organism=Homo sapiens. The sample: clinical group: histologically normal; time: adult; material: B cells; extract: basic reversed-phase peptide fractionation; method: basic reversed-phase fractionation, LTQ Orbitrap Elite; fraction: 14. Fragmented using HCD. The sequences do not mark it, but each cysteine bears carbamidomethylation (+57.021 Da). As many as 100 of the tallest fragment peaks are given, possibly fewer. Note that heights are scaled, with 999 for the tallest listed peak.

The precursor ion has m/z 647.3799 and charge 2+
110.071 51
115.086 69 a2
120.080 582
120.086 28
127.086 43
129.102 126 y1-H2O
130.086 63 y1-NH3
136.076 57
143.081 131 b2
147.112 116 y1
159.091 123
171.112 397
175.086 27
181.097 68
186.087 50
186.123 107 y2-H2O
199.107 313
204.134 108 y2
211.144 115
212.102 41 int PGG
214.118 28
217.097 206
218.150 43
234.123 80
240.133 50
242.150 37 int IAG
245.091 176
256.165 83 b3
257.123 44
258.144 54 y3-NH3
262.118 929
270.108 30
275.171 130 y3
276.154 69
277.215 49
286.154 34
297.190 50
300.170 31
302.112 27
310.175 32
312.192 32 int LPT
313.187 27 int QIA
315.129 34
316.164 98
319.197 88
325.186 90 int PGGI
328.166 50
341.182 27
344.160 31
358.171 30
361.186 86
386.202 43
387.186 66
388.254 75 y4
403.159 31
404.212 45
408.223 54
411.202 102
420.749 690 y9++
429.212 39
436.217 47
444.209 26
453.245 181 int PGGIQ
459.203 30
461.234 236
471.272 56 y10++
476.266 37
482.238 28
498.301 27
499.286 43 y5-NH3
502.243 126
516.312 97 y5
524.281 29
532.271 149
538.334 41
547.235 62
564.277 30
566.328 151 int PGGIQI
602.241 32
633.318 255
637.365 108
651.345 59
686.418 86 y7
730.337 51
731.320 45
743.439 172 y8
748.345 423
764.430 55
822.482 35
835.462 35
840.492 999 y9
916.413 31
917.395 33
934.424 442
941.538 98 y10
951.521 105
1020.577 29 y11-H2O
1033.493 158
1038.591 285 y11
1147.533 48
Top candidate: AALPTPGGIQIAGK 99%
Calculated monoisotopic mass: 1292.7452 Da | Precursor error: +0.0 ppm | Share of listed intensity explained: 36% | Source protein: C2 domain-containing protein 5 (C2CD5, Q86YS7) | Location: 587-600 | Organism: Homo sapiens | Order not shown by the fragments: G8-I9